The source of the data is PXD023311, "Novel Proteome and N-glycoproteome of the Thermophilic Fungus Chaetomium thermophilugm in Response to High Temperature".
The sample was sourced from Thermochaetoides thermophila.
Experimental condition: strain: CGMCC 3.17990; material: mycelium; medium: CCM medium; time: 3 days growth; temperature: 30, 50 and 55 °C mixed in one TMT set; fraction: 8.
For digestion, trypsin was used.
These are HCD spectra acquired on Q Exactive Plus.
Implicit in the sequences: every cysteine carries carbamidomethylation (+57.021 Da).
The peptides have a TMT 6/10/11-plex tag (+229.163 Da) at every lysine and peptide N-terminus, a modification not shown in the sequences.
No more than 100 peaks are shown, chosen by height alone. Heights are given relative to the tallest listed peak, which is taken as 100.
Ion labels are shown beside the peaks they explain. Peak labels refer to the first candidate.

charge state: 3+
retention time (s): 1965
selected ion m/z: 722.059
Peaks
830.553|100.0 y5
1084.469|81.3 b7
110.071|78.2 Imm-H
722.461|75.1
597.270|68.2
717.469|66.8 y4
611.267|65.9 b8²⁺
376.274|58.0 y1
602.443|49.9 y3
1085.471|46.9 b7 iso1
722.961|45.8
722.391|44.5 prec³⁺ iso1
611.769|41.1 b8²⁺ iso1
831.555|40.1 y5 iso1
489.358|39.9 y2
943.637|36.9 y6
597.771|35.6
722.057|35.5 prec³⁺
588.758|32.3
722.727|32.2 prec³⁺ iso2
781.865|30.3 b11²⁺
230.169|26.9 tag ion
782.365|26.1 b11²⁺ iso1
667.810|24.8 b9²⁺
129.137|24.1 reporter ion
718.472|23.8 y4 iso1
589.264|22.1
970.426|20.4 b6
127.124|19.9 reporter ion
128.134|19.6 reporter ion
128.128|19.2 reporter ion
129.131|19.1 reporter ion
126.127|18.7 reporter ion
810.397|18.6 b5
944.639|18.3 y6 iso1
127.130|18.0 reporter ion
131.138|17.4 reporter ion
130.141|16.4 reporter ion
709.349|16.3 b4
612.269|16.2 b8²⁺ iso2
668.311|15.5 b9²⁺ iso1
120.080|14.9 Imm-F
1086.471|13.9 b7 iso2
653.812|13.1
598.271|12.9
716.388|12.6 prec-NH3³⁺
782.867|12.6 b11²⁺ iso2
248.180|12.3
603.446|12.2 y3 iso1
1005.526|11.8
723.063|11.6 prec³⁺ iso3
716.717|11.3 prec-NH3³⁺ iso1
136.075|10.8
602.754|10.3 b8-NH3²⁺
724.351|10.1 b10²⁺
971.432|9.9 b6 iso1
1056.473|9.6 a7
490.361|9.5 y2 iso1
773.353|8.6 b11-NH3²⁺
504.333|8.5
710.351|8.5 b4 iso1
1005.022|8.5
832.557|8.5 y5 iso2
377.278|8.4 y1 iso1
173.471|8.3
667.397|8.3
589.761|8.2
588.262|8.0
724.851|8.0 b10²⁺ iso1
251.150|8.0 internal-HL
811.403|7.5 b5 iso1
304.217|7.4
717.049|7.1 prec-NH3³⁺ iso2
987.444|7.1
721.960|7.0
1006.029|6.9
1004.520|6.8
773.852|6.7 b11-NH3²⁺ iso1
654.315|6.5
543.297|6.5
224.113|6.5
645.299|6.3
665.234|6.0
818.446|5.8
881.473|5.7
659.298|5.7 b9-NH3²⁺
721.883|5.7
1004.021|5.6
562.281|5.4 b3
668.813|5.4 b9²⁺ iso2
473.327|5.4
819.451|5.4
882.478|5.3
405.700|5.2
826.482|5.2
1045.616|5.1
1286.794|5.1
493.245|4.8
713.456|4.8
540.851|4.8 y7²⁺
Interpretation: GW[Dioxidation]GFTCNHLLDLLK
Conf.: 85%
Lower-ranked matches: other 15%
Explained intensity: 73%
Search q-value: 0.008
Protein: Importin N-terminal domain-containing protein (CTHT_0061850, G0SFF4)
Location: 857-870
Species: Chaetomium thermophilum
Observed mass: 2163.155 Da
Order not fixed by the main ion series: G1-G3